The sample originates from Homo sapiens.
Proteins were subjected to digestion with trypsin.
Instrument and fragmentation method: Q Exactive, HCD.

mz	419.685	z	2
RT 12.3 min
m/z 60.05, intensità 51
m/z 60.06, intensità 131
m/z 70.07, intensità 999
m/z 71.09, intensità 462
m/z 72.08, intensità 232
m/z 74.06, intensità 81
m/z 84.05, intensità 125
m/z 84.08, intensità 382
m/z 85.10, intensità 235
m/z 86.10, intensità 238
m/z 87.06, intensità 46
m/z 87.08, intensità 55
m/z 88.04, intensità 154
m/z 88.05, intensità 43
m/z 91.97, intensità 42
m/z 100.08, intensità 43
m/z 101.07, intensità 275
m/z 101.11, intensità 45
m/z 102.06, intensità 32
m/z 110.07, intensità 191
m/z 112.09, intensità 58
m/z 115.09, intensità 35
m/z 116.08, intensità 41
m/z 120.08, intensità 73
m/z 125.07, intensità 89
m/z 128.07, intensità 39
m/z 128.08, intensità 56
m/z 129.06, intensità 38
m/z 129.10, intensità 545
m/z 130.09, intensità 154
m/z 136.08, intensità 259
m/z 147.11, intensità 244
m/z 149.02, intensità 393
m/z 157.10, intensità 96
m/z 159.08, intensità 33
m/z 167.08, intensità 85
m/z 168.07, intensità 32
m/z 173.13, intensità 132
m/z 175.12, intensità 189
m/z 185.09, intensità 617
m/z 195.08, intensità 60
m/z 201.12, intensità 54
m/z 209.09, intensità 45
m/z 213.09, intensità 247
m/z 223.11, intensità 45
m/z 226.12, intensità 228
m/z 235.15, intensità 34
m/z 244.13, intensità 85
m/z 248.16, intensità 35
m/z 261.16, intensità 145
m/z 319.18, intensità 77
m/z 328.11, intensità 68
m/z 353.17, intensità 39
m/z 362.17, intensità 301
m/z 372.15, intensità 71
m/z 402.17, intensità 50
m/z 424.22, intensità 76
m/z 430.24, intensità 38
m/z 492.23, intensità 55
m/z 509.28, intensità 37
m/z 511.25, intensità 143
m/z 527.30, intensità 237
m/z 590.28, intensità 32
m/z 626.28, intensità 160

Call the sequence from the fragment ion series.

The precursor's neutral mass is 837.355 Da, given m/z 419.685 and charge 2+.

y series, read from the C-terminus, beginning at water plus a proton (19.018):
y1 147.11: +128.09 = K
y2 261.16: +114.05 = N
y3 424.22: +163.06 = Y
y4 511.25: +87.03 = S
y5 626.28: +115.03 = D
End of the y ladder to MH+: 212.08 = a gap that could be D + P

b series, N-terminal end first, starting from the mass of a proton (1.007):
b2 213.09: +212.08 = a gap that could be D + P
b3 328.11: +115.02 = D

From these steps alone: [gap 212.08]DSYNK.

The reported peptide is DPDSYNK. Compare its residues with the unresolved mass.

DP accounts for the 212.08 gap (calc. 212.080).
Peptide mass: 837.350 Da (calculated).

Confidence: 0.99
Fragment annotation: imm. S = 60.05, imm. P = 70.07, imm. K-NH3 = 84.08, imm. N = 87.06, a1 = 88.04, imm. K = 101.11, y1-H2O = 129.10, y1-NH3 = 130.09, imm. Y = 136.08, y1 = 147.11, a2 = 185.09, b2-H2O = 195.08, b2 = 213.09, y2-NH3 = 244.13, y2 = 261.16, b3 = 328.11, y6-H2O^2+ = 353.17, y6^2+ = 362.17, y3 = 424.22, y4 = 511.25, y5 = 626.28